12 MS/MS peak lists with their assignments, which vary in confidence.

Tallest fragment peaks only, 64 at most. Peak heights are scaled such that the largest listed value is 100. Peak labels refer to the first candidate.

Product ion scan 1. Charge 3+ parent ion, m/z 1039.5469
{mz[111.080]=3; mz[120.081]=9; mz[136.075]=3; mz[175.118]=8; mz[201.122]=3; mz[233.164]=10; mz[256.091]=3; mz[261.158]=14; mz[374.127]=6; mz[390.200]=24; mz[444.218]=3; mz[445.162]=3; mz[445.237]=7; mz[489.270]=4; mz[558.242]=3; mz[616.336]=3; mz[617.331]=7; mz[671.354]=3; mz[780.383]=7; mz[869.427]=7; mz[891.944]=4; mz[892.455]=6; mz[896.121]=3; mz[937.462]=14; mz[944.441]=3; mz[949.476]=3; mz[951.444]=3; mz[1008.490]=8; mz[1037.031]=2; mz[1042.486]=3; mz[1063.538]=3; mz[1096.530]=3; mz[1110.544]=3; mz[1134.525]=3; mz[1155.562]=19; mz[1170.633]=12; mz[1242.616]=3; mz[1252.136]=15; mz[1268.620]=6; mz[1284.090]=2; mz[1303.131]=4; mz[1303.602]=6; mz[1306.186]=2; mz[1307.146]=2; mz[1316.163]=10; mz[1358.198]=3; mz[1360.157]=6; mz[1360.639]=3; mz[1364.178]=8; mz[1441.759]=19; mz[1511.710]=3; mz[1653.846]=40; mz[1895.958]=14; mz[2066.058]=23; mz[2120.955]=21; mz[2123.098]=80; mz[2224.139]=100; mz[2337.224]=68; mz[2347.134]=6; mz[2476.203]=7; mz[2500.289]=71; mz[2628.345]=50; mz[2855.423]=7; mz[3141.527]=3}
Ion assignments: y1 +R = 175.118 | y5 = 616.336 | y13 = 1441.759 | y15 +PD = 1653.846 | y16^2 +E = 891.944 | y17 +I = 1895.958 | y19 +GL = 2066.058 | y20 +G = 2123.098 | y21 +T = 2224.139 | y22 +L = 2337.224 | y23 +Y = 2500.289 | y24 +Q = 2628.345 | b2 +FL = 261.158 | b3 +E = 390.200 | b4 +V = 489.270 | b5 +Q = 617.331 | b6 +Y = 780.383 | b23-NH3^2 = 1242.616 | b24-NH3^2 = 1307.146 | a2 = 233.164 | SL internal = 201.122 | Imm-F = 120.081 | Imm-Y = 136.075
Best hit: FLEVQYLTGGLIEPDTPGRVSLDEALQR
Confidence in the match: 99%
Could also be: none found

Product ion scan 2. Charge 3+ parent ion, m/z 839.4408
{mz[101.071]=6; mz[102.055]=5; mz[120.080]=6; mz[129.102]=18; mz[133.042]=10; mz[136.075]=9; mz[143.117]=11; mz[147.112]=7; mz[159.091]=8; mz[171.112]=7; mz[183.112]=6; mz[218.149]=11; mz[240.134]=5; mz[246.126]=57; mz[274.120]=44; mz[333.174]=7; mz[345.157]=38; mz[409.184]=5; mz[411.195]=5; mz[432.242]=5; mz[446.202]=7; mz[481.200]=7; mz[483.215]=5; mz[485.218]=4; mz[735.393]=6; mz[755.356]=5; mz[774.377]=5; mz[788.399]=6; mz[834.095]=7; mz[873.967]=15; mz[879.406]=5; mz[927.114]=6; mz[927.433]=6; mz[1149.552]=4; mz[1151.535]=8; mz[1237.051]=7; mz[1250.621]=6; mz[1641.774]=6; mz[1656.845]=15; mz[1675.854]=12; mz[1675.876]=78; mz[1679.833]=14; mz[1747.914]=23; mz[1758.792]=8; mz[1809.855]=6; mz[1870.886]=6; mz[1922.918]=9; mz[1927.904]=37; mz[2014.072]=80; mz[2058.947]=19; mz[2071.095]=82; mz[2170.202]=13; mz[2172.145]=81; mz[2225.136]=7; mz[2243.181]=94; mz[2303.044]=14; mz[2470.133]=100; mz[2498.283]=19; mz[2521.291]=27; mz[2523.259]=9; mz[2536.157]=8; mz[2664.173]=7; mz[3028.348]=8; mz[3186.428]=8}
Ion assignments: y1 +K = 147.112 | y2 +A = 218.149 | y3 +D = 333.174 | y4 +V = 432.242 | y7 +GFV = 735.393 | y12 = 1250.621 | y16 = 1675.876 | y17^2 +A = 873.967 | y20 +PGI = 2014.072 | y21 +G = 2071.095 | y22 +T = 2172.145 | y23 +A = 2243.181 | b2 +C[Carbamidomethyl]L = 274.120 | b3 +A = 345.157 | b4 +T = 446.202 | y1-H2O = 129.102 | b5-H2O = 485.218 | a1 = 133.042 | a2 = 246.126 | GI-CO internal = 143.117 | GI internal = 171.112 | Imm-E = 102.055 | Imm-F = 120.080
Best hit: C[Carbamidomethyl]LATGPGIAPTVKTGEEVGFVVDAK
Confidence in the match: 99%
Could also be: none found

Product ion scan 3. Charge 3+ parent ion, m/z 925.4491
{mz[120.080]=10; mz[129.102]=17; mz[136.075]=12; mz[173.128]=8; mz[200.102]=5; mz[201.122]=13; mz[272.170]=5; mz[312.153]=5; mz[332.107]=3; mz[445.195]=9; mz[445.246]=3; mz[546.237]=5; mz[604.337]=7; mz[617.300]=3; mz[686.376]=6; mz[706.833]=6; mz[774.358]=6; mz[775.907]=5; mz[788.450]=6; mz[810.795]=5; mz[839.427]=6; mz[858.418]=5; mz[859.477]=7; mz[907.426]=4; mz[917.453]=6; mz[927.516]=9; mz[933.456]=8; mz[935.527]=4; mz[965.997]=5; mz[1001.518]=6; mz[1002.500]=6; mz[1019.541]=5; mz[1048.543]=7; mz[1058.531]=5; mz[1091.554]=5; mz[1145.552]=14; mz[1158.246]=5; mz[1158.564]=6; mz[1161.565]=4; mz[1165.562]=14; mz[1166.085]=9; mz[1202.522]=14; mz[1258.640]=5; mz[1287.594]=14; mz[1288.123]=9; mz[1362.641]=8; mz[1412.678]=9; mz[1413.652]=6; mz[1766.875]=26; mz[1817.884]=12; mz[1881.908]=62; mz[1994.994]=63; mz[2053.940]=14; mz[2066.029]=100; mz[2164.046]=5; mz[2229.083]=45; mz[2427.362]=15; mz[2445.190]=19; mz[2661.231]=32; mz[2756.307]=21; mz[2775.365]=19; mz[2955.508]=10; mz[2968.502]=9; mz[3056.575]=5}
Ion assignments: y6 = 604.337 | y8 +AL = 788.450 | y15^2 = 775.907 | y17 +SE = 1766.875 | y18 +D = 1881.908 | y19 +L = 1994.994 | y20 +A = 2066.029 | y21 +Y = 2229.083 | y22^2 +T = 1165.562 | y23 +D = 2445.190 | y24^2 +E = 1287.594 | y25 +S = 2661.231 | b2 +IS = 201.122 | b4 +ED = 445.195 | b5 +T = 546.237 | b3-H2O = 312.153 | a2 = 173.128 | SED internal = 332.107 | Imm-Y = 136.075
Best hit: ISEDTYALDSESSM[Oxidation]EKLAALSASLAR
Confidence in the match: 90%
Could also be: none found

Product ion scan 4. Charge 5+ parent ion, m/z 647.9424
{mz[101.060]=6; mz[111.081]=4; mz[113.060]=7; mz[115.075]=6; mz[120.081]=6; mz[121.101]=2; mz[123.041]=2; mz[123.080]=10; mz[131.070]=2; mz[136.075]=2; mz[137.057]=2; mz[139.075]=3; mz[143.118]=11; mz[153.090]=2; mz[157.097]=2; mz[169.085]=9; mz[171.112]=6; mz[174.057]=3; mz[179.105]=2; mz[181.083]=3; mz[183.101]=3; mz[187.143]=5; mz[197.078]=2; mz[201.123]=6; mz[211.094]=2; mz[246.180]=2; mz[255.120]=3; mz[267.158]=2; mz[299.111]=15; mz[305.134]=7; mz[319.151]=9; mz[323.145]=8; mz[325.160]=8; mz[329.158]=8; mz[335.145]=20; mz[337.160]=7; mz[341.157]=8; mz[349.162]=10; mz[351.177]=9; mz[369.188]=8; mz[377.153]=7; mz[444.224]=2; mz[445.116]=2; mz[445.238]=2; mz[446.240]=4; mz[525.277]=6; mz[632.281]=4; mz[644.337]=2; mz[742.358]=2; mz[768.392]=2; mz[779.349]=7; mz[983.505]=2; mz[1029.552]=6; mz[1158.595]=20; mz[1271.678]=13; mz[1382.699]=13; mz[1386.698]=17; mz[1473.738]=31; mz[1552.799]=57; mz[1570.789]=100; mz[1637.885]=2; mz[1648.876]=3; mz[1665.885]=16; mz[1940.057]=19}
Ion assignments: y8 = 1029.552 | y9 +E = 1158.595 | y10 +I = 1271.678 | y11 +D = 1386.698 | y12 +S = 1473.738 | y13 +P = 1570.789 | b2 +GL = 171.112 | b14 = 1552.799 | b15 +L = 1665.885 | b14-NH3^2 = 768.392 | a2 = 143.118 | a15 = 1637.885 | precursor-H2O^5 = 644.337 | IS internal = 201.123 | Imm-F = 120.081 | Imm-Y = 136.075
Best hit: GLDISNVKHVINFDLPSDIEEYVHRIGR
Confidence in the match: 90%
Could also be: none found

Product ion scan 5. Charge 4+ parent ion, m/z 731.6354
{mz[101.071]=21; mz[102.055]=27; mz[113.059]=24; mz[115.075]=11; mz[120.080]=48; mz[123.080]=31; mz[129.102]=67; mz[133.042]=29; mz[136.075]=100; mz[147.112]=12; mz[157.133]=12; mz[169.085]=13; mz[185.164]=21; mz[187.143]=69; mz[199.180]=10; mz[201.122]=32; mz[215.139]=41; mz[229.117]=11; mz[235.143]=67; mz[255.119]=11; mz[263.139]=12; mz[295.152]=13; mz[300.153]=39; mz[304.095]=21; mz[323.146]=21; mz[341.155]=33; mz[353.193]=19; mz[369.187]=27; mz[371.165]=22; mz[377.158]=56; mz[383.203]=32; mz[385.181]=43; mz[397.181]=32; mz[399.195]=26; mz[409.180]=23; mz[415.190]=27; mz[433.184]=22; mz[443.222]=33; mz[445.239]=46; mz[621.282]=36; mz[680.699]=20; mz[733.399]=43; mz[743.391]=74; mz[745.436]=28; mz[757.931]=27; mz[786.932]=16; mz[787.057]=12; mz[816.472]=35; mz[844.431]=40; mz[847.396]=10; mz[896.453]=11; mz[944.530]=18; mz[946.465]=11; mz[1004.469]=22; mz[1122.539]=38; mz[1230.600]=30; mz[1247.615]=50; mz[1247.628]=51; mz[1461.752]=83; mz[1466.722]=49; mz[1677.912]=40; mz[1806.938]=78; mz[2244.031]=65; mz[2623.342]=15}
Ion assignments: y1 +K = 147.112 | y6 = 743.391 | y7 +T = 844.431 | y8 +C[Carbamidomethyl] = 1004.469 | b13^2 = 757.931 | b14 +Y = 1677.912 | b15 +E = 1806.938 | y1-H2O = 129.102 | a2 = 185.164 | Imm-Q = 101.071 | Imm-E = 102.055 | Imm-F = 120.080 | Imm-C(cam) = 133.042 | Imm-Y = 136.075
Best hit: VLKDVKFPLM[Oxidation]LDVYELC[Carbamidomethyl]TPELQEK
Confidence in the match: 90%
Could also be: none found

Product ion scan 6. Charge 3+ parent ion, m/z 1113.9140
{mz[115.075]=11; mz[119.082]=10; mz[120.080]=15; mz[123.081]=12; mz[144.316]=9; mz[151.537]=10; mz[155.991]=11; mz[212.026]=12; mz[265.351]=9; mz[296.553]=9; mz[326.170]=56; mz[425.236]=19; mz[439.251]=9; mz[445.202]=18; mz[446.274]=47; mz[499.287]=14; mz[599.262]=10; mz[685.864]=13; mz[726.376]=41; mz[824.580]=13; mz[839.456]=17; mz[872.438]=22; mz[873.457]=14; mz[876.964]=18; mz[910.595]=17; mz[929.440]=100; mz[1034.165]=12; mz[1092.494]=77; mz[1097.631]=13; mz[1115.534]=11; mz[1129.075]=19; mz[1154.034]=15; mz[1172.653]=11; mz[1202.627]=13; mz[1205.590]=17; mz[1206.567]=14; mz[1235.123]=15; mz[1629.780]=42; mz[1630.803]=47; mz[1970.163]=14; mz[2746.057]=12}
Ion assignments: y7 = 929.440 | y8 +Y = 1092.494 | y9 +L = 1205.590 | b6 = 499.287 | b10 = 872.438 | PLD internal = 326.170 | PLDV internal = 425.236 | VELP internal = 439.251 | Imm-F = 120.080
Best hit: TAIAAAQSGTPGPVFVELPLDVLYPYFM[Oxidation]VEK
Confidence in the match: 60%
Could also be: none found

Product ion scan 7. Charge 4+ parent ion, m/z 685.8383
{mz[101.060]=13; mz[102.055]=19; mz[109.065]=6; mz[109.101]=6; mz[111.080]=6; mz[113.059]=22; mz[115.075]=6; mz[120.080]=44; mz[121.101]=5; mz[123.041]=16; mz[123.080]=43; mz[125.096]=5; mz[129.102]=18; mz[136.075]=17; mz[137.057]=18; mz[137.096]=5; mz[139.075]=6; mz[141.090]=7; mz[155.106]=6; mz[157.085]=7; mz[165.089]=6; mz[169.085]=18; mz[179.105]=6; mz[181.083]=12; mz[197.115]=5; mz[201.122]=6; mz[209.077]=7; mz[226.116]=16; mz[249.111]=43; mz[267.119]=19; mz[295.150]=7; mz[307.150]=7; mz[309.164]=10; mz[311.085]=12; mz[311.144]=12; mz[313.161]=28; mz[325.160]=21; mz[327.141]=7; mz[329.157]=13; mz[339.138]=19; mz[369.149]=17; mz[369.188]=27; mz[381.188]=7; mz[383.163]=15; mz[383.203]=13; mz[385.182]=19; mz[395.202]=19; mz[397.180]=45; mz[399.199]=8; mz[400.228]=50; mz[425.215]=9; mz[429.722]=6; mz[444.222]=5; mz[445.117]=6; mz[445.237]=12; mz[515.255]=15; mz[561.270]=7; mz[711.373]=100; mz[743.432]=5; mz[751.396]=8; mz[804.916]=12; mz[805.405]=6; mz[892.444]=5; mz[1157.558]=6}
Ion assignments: y3 +PQR = 400.228 | y4 +D = 515.255 | y6 +PV = 711.373 | y7^2 +F = 429.722 | y10 +NAN = 1157.558 | y14^2 = 804.916 | y3-NH3 = 383.203 | Imm-E = 102.055 | Imm-F = 120.080 | Imm-Y = 136.075
Best hit: M[Oxidation]YSYVTEELPQLINANFPVDPQR
Confidence in the match: 90%
Could also be: none found

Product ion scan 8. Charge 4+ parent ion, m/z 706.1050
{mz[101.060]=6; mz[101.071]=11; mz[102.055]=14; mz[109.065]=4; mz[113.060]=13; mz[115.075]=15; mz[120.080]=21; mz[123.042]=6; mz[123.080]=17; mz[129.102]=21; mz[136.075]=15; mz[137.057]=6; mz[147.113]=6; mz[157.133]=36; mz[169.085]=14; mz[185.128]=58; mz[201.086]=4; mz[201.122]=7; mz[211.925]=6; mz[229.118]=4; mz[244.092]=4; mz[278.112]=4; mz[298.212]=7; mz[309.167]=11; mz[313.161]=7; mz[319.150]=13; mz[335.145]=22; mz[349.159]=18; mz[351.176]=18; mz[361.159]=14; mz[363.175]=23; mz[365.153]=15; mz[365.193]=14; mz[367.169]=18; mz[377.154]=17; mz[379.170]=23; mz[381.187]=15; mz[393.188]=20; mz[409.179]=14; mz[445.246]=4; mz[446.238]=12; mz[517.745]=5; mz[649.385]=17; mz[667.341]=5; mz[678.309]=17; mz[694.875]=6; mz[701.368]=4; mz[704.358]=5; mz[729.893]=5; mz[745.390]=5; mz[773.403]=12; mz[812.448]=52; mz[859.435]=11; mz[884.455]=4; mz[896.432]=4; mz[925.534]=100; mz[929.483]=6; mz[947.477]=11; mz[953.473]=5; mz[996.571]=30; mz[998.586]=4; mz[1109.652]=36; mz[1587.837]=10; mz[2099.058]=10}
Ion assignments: y1 +K = 147.113 | y12^2 = 729.893 | y13 +E = 1587.837 | b3 +M[Oxidation]SK = 363.175 | b6 +TVD = 678.309 | b9^2 +LQD = 517.745 | y1-H2O = 129.102 | Imm-Q = 101.071 | Imm-E = 102.055 | Imm-F = 120.080 | Imm-Y = 136.075
Best hit: M[Oxidation]SKTVDLQDAEEAVELVQYAYFKK
Confidence in the match: 90%
Could also be: none found

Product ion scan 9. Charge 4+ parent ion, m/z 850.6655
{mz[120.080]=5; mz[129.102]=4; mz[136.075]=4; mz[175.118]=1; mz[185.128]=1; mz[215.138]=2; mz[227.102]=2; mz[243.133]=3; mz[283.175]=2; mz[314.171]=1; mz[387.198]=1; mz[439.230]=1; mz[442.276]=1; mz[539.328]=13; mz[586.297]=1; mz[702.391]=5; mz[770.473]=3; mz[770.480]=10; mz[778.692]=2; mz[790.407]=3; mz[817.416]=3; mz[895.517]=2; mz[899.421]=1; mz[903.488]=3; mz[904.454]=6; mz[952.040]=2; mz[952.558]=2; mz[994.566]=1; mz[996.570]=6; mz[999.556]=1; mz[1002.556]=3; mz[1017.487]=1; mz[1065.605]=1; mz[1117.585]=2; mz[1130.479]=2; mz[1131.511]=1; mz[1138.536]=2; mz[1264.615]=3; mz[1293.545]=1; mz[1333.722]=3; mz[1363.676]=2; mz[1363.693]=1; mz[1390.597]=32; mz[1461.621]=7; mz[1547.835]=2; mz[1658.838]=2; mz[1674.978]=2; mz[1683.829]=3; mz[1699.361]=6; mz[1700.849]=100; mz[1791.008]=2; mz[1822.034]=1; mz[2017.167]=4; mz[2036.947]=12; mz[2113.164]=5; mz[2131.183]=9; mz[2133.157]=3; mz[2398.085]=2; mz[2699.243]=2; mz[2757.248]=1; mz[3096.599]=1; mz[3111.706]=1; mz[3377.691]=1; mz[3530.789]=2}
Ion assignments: y1 +R = 175.118 | y4 +PLG = 442.276 | y5 +P = 539.328 | y6 +Y = 702.391 | y7 +D = 817.416 | y8 +S = 904.454 | y10 +SF = 1138.536 | y18 = 2036.947 | y21 +DM[Oxidation]V = 2398.085 | b8 = 790.407 | b9 +I = 903.488 | b10 +V = 1002.556 | b11 +D = 1117.585 | b12 +M[Oxidation] = 1264.615 | b13 +V = 1363.693 | b19^2 = 1017.487 | b8-NH3^2 = 387.198 | PGK internal = 283.175 | Imm-F = 120.080 | Imm-Y = 136.075
Best hit: FLKSGDAAIVDM[Oxidation]VPGKPMC[Carbamidomethyl]VESFSDYPPLGR
Confidence in the match: 90%
Could also be: none found

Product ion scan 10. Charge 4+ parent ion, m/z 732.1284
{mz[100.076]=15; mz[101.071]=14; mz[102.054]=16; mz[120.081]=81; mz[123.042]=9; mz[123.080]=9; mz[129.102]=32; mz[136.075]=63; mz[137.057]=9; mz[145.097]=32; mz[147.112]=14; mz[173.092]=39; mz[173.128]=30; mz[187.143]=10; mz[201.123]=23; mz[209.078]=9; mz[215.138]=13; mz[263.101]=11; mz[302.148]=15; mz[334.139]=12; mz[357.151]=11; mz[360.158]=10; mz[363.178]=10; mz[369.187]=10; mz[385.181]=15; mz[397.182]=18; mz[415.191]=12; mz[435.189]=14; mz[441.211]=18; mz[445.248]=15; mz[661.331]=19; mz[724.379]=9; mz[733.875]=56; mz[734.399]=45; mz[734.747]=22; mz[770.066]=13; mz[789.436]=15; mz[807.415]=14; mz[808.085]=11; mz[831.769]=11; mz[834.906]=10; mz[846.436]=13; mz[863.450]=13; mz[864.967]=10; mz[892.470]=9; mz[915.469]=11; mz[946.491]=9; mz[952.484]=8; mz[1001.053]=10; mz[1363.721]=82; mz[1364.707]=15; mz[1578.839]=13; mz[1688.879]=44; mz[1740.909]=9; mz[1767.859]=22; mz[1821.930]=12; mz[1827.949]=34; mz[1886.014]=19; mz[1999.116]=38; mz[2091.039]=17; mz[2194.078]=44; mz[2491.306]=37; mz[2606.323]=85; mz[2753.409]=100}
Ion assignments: y1 +K = 147.112 | y6 = 724.379 | y11 = 1363.721 | y13^2 +LT = 789.436 | y14 +Y = 1740.909 | y15 +S = 1827.949 | y20^3 = 807.415 | y21 +A = 2491.306 | y22 +D = 2606.323 | y23 +F = 2753.409 | b2 +AT = 173.092 | b4 +FD = 435.189 | y1-H2O = 129.102 | b3-H2O = 302.148 | a2 = 145.097 | IS-CO internal = 173.128 | LT-CO internal = 187.143 | IS internal = 201.123 | LT internal = 215.138 | FD internal = 263.101 | FDA internal = 334.139 | Imm-E = 102.054 | Imm-F = 120.081 | Imm-Y = 136.075
Best hit: ATFDAISKTYSYLTPDLWKETVFTK
Confidence in the match: 90%
Could also be: none found

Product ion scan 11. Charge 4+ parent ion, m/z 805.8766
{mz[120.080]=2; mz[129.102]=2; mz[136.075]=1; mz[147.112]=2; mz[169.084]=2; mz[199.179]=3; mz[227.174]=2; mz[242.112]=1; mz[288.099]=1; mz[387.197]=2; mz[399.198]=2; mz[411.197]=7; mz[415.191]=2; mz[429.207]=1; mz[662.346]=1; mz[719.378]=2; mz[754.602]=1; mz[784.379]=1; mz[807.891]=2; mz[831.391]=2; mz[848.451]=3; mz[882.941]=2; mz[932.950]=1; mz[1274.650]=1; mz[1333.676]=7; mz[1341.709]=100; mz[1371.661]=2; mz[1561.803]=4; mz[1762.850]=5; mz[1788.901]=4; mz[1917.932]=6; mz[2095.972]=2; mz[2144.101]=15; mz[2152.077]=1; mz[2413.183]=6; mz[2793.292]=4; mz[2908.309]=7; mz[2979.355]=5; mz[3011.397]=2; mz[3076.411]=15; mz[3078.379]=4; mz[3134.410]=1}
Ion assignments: y1 +K = 147.112 | y24 = 2793.292 | y25 +D = 2908.309 | y26 +A = 2979.355 | y27 +P = 3076.411 | b3 +SGP = 242.112 | y1-H2O = 129.102 | Imm-F = 120.080 | Imm-Y = 136.075
Best hit: SGPADSFNDRVFASEM[Oxidation]NAGIIKTDQNYEK
Confidence in the match: 60%
Could also be: none found

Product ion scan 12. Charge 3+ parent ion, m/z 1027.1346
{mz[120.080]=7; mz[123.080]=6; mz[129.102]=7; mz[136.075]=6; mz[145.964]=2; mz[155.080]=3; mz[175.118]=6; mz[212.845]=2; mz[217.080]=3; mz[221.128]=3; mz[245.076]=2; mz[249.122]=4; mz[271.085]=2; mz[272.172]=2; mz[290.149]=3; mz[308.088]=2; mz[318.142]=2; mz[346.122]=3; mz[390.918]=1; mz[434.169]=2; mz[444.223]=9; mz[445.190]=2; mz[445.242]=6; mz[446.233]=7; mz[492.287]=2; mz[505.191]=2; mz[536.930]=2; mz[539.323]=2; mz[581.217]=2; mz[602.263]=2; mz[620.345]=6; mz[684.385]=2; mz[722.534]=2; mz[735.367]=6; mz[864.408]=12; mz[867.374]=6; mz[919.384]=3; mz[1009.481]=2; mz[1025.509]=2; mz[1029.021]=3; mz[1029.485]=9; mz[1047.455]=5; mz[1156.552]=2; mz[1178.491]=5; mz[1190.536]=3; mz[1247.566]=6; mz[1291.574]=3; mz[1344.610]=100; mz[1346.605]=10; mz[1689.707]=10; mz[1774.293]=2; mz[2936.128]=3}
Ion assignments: y1 +R = 175.118 | y4 +FGI = 492.287 | y6 +GA = 620.345 | y7 +D = 735.367 | y8 +E = 864.408 | y10 +YY = 1190.536 | y11 +G = 1247.566 | y12 +P = 1344.610 | y15 +TDE = 1689.707 | b2 +TF = 249.122 | b8 = 919.384 | b10 +AG = 1047.455 | b11 +M = 1178.491 | b12 +I = 1291.574 | y9-H2O = 1009.481 | b3-H2O = 318.142 | a2 = 221.128 | PG internal = 155.080 | TD internal = 217.080 | DE internal = 245.076 | TDE internal = 346.122 | VTDE internal = 445.190 | MIVT internal = 445.242 | Imm-F = 120.080 | Imm-Y = 136.075
Best hit: TFSDEPLEAGMIVTDEPGYYEDGAFGIR
Confidence in the match: 90%
Could also be: none found

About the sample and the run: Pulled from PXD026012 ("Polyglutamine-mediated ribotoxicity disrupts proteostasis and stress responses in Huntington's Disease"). Organisms in this study: Homo sapiens and Mus musculus. Polysome or detergent-resistant aggregate proteins precipitated with methanol-chloroform, reduced, alkylated and trypsin digested in urea. Peptides were separated by nanoLC on a C18 EASY-Spray column and analysed by data-dependent MS/MS on a Q Exactive Plus or Orbitrap Elite. The digestion used trypsin. Peaks come from MaxQuant's processed lists, in which most multiply charged fragments are given as 1+.